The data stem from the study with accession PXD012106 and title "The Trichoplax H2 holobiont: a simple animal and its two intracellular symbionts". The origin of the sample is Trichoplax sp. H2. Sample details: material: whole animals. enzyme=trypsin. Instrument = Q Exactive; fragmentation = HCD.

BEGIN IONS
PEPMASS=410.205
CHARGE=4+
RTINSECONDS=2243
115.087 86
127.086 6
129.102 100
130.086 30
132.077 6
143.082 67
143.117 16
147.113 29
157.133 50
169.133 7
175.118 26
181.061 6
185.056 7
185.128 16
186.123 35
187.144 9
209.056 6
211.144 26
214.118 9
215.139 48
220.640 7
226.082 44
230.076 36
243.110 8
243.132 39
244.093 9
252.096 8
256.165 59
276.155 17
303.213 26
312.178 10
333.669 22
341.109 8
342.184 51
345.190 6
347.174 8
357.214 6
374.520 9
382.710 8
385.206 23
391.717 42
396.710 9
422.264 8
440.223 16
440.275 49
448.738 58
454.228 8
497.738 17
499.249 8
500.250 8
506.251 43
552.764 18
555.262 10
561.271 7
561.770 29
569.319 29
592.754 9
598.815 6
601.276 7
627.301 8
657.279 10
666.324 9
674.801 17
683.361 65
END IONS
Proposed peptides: {"AALENQDNVNEHRK": "almost certain, 99%"}
Modified residues: none
Theoretical neutral mass: 1636.7917 Da
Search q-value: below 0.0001
Peak annotations: 129.10 -> y(1)-18, 115.09 -> a(2), 143.08 -> b(2), 683.36 -> y(5), 256.17 -> b(3), 448.74 -> y(7)^2+, 342.18 -> y(5)^2+, 157.13 -> internal AL-28, 440.28 -> y(3), 215.14 -> internal LE-28, 226.08 -> internal EN-18, 506.25 -> y(8)^2+, 391.72 -> y(6)^2+, 243.13 -> internal LE, 230.08 -> internal DN, 186.12 -> internal NV-28, 130.09 -> y(1)-17, 569.32 -> y(4), 147.11 -> y(1), 561.77 -> y(9)-17^2+, 303.21 -> y(2), 385.21 -> b(4), 333.67 -> y(5)-17^2+, 276.16 -> y(4)-18^2+, 497.74 -> y(8)-17^2+, 440.22 -> y(7)-17^2+, 185.13 -> internal AL, 214.12 -> internal NV, 244.09 -> internal EN, 666.32 -> y(5)-17, 422.26 -> y(3)-18, 627.30 -> b(6), 382.71 -> y(6)-18^2+, 243.11 -> internal NQ, 499.25 -> b(5), 220.64 -> y(3)^2+, 561.27 -> y(9)-18^2+, 357.21 -> a(4)